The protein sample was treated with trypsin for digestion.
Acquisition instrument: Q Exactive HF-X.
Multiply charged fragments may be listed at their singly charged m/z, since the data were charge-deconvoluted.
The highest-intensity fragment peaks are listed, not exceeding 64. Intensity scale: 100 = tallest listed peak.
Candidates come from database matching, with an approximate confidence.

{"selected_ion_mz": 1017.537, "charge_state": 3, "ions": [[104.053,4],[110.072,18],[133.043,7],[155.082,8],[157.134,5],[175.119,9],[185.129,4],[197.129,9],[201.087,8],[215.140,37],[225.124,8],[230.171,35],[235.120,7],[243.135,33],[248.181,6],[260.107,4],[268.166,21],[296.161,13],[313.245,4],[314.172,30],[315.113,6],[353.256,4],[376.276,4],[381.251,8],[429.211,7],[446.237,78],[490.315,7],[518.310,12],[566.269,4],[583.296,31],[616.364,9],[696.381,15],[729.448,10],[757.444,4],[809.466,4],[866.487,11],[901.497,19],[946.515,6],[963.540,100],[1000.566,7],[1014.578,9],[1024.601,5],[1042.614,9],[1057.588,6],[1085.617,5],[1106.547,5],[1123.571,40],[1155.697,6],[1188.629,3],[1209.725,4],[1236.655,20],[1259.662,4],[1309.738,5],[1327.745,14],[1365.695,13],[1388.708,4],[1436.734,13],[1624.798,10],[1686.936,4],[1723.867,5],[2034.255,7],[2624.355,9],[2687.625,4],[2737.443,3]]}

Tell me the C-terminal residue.
Arginine, R.

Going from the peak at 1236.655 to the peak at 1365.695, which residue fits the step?
Gap: 129.040 | Match: glutamate (E) | Residue mass: 129.043

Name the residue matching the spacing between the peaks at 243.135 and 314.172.
The residue mass of alanine (A) is 71.037, which matches the gap of 71.037.

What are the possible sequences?
ELALGSNK[TMT6plex]LGDVGMAELC[Carbamidomethyl]PGLLHPSSR 99%

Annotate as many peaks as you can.
104.05	Imm-M
110.07	Imm-H
133.04	Imm-C(cam)
155.08	PG internal
157.13	LA-CO internal
175.12	y1
185.13	LA internal
201.09	AE internal
215.14	a2
225.12	b2-H2O
230.17	cleaved tag
235.12	HP internal
243.14	b2
260.11	GMA internal
268.17	PGL internal
296.16	b3-H2O
314.17	b3
315.11	C[Carbamidomethyl]PG internal
381.25	PGLL internal
429.21	y4-NH3
446.24	y4
518.31	PGLLH internal
566.27	y5-NH3
583.30	y5
616.36	GSNK[TMT6plex] internal
696.38	y6
809.47	y7
866.49	y8
946.52	y9-NH3
963.54	y9
1024.60	b8-H2O
1042.61	b8
1106.55	y10-NH3
1123.57	y10
1155.70	b9
1236.66	y11
1309.74	b11-H2O
1327.75	b11
1365.70	y12
1436.73	y13
1624.80	y15
1723.87	y16
2624.36	y23
2737.44	y24

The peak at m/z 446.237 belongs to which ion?
The annotation at m/z 446.237 is y4, which stands for the last 4 residues (PSSR), charge 1+.

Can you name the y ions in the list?
y1, y4, y5, y6, y7, y8, y9, y10, y11, y12, y13, y15, y16, y23 and y24.

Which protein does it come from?
Ribonuclease inhibitor (RNH1, P13489), residues 231 to 257.

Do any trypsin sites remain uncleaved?
The peptide has 1, after K8.